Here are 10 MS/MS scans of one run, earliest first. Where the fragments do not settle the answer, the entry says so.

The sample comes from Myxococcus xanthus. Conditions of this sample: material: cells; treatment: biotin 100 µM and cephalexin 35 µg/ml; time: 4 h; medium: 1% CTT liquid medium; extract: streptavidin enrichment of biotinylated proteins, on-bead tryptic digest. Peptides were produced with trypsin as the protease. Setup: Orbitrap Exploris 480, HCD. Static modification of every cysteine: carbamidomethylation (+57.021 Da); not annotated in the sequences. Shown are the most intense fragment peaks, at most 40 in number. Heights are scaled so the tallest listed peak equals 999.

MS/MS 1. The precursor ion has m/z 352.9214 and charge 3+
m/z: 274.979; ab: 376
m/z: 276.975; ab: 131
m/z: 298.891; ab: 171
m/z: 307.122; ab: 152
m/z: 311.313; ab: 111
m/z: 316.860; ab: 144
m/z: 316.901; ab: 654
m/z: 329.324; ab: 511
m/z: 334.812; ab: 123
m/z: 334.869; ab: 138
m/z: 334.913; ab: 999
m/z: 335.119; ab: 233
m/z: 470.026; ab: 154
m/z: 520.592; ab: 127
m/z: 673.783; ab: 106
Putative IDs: unassigned
Observed mass: 1055.742 Da

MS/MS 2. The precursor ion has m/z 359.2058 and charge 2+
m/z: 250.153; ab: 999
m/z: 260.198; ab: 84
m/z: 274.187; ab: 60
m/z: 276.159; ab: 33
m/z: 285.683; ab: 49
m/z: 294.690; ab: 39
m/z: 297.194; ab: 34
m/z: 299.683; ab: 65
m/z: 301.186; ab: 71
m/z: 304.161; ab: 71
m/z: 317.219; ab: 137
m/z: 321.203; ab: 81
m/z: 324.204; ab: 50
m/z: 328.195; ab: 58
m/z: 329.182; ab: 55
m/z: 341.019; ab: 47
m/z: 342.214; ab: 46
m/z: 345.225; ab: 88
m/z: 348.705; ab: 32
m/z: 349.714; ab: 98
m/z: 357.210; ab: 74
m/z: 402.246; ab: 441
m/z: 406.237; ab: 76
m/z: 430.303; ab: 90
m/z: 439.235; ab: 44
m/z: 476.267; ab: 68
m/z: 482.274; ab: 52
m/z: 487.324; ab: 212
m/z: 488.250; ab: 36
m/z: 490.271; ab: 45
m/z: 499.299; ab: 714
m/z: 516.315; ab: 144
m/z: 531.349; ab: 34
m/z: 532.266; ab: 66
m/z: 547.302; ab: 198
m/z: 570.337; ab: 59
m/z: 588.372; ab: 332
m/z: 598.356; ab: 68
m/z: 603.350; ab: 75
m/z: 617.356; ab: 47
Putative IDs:
* FAPGGIR, 80%
Observed mass: 716.397 Da
Peak annotations:
  250.153 y5++
  328.195 y3-NH3
  345.225 y3
  402.246 y4
  482.274 y5-NH3
  499.299 y5
  570.337 y6

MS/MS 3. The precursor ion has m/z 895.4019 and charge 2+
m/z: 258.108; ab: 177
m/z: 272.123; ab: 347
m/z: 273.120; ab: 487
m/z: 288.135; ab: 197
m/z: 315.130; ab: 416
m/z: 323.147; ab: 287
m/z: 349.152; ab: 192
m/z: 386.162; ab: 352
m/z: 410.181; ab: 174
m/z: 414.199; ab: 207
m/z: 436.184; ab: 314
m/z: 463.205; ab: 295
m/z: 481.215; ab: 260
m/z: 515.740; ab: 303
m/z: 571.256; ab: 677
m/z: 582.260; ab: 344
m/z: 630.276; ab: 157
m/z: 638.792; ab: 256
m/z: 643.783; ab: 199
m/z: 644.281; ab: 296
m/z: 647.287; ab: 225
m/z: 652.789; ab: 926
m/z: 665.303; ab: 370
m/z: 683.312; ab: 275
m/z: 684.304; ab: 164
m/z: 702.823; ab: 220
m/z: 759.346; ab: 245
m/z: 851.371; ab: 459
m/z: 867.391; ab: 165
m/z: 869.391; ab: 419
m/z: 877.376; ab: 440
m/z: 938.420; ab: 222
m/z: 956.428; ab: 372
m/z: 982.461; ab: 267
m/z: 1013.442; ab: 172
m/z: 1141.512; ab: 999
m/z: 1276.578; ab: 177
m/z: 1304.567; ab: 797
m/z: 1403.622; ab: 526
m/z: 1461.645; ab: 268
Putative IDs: no confident match
Observed mass: 1788.789 Da

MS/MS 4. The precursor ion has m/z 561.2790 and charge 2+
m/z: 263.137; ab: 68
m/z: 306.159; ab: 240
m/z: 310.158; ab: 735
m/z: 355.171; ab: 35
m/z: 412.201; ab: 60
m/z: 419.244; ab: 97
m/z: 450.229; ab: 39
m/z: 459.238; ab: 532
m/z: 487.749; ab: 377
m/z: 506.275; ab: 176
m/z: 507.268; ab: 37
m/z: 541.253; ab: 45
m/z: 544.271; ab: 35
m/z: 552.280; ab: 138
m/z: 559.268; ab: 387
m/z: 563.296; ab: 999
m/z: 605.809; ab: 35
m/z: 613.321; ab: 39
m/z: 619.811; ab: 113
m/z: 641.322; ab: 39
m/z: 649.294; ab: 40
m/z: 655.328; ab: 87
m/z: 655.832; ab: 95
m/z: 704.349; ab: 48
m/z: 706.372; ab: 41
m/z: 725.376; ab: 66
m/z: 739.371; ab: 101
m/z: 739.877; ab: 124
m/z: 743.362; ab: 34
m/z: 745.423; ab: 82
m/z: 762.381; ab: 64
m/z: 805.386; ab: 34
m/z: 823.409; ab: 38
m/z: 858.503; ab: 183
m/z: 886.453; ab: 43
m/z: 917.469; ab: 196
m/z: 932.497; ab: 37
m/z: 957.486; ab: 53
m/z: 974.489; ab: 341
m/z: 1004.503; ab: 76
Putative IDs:
* (ac)-MAGRGTSFPR, 30%
Observed mass: 1120.543 Da
Peak annotations:
  419.244 y3
  506.275 y4
  552.280 p-H2O++

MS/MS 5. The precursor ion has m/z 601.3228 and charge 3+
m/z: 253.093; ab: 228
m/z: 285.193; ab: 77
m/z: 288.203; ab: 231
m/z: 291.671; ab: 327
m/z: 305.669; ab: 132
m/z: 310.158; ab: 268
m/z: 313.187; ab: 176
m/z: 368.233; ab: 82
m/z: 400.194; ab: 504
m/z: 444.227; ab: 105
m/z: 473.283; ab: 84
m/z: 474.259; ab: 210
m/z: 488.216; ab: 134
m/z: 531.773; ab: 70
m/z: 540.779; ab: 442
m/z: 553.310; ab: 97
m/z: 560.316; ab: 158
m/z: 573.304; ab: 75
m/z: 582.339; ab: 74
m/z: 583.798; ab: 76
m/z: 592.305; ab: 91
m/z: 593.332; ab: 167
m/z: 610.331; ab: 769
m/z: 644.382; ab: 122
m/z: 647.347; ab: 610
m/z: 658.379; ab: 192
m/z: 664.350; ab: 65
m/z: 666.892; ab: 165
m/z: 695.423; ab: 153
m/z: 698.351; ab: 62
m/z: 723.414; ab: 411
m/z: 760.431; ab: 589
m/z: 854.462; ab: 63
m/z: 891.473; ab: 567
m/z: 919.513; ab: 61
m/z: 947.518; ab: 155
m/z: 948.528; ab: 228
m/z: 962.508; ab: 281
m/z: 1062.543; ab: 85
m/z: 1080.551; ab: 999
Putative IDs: unknown
Observed mass: 1800.947 Da

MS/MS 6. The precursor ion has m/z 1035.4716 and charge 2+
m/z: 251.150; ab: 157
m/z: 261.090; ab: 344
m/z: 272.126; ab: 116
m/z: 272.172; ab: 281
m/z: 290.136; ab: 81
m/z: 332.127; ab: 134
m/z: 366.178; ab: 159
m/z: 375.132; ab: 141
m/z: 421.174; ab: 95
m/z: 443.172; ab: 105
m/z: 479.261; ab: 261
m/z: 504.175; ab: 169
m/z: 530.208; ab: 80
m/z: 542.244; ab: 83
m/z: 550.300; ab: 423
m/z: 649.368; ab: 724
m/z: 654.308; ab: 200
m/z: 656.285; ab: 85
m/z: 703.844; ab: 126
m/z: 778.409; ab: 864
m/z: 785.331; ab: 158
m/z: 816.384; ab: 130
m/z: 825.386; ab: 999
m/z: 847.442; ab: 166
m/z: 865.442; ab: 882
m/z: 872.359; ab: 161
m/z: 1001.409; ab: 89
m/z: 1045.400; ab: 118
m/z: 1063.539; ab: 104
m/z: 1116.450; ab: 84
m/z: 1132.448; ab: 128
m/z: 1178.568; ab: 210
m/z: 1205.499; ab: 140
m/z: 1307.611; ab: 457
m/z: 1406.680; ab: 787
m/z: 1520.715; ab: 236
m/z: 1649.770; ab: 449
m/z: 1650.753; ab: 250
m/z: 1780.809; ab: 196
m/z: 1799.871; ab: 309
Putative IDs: no reliable match
Observed mass: 2068.929 Da

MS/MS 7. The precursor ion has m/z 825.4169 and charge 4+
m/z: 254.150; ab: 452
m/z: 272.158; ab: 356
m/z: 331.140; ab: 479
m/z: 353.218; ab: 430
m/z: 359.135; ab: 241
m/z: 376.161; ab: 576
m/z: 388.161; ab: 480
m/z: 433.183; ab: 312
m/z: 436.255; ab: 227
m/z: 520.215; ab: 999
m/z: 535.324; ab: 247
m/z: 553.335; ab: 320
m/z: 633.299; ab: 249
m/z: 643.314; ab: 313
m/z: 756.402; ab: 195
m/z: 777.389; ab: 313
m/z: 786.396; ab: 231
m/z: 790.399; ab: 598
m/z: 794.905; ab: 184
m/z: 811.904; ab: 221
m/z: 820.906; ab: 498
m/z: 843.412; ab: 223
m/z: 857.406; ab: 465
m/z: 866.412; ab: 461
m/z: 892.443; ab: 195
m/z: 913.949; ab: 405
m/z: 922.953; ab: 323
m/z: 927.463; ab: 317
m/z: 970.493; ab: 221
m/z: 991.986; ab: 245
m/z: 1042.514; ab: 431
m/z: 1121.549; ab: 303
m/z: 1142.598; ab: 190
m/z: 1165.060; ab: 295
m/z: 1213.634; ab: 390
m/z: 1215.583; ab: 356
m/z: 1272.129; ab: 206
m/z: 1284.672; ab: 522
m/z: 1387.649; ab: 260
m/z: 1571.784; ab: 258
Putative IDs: no reliable match
Observed mass: 3297.638 Da

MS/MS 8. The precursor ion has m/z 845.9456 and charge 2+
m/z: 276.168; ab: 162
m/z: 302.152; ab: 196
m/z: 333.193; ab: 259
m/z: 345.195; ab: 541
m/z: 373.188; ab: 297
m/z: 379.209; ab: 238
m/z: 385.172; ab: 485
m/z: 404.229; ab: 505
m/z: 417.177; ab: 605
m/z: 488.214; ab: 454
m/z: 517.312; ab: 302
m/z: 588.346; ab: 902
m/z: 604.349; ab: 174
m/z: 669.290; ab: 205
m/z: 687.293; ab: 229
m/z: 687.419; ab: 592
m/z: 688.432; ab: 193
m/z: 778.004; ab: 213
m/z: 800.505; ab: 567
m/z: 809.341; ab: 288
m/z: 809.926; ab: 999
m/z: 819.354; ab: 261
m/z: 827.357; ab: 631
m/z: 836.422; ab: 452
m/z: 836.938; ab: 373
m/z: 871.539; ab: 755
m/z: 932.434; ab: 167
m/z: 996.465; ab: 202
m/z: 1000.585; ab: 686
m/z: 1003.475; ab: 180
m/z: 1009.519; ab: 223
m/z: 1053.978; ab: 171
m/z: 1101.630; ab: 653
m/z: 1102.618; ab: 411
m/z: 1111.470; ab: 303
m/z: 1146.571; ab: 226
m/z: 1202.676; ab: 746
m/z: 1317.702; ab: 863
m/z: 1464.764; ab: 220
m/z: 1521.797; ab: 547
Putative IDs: no confident match
Observed mass: 1689.877 Da

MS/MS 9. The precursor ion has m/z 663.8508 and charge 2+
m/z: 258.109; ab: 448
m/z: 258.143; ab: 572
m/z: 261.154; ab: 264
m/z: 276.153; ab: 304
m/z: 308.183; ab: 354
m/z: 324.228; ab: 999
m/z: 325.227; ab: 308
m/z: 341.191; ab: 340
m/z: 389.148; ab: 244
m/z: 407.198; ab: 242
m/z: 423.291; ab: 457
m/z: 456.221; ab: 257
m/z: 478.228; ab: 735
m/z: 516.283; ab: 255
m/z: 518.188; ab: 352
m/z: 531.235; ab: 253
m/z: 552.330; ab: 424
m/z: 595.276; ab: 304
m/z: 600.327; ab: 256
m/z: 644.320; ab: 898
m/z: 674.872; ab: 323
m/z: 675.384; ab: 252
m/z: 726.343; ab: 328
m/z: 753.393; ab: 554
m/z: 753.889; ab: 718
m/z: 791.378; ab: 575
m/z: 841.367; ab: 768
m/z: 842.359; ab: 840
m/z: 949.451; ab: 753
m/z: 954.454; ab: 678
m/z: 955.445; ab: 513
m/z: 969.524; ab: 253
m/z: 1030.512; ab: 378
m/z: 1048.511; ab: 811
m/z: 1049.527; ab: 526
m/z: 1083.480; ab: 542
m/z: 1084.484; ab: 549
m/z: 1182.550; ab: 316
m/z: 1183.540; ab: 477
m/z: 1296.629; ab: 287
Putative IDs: unidentified
Observed mass: 1325.687 Da

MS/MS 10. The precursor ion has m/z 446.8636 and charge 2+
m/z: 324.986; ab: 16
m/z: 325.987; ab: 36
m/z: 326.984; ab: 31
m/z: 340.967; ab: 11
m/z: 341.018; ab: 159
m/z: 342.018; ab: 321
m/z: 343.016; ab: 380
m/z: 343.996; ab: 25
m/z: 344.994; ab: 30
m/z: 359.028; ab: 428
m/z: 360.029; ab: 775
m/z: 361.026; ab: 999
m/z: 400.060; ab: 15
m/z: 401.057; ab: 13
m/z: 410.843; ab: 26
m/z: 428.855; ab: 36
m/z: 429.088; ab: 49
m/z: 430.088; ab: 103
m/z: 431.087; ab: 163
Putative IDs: no reliable match
Observed mass: 891.713 Da